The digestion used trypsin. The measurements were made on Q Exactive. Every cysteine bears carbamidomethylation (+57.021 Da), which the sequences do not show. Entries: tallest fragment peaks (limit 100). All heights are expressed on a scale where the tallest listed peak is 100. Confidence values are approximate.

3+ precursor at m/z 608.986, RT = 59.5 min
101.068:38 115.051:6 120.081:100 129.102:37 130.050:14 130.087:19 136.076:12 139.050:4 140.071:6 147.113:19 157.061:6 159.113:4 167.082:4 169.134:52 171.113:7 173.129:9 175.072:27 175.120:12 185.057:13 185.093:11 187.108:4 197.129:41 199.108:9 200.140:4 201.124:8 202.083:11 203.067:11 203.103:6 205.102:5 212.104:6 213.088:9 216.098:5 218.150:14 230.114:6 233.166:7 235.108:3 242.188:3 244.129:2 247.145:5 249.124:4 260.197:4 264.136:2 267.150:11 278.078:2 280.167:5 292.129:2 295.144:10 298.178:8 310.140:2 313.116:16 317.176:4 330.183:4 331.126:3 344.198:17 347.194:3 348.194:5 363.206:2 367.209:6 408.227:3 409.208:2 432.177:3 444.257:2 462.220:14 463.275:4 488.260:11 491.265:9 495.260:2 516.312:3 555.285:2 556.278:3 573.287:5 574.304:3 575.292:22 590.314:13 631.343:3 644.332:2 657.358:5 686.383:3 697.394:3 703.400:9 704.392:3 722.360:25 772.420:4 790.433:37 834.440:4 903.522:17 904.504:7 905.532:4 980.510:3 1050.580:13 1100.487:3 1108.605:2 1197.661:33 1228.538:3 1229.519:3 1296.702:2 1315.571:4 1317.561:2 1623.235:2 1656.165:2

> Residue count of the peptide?
Residue count: 16.

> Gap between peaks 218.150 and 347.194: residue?
Observed 129.044, residue mass 129.043, matched to glutamate (E).

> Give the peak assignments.
120.081 → Imm-F
129.102 → y1-18
130.087 → y1-17
147.113 → y1
169.134 → internal PV-28
171.113 → internal TP-28
175.072 → a2
185.057 → b2-18
197.129 → internal PV
199.108 → internal TP
200.140 → y2-18
201.124 → y2-17
203.067 → b2
212.104 → internal QT-18
216.098 → internal SQ
218.150 → y2
230.114 → internal QT
242.188 → internal LK
244.129 → internal KD
247.145 → internal VF
267.150 → internal FF-28
280.167 → internal TPV-18
295.144 → internal FF
298.178 → internal TPV
313.116 → b3-18
330.183 → internal FIS-18
331.126 → b3
344.198 → internal PVF
347.194 → y3
348.194 → internal FIS
408.227 → internal FFI
432.177 → b4
462.220 → y4
491.265 → internal PVFF
495.260 → internal FFIS
573.287 → y5-17
590.314 → y5
686.383 → y6-17
697.394 → y12^2
703.400 → y6
772.420 → y7-18
790.433 → y7
903.522 → y8
1050.580 → y9
1197.661 → y10

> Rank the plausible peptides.
DSQTPVFFISLKDEAK 99%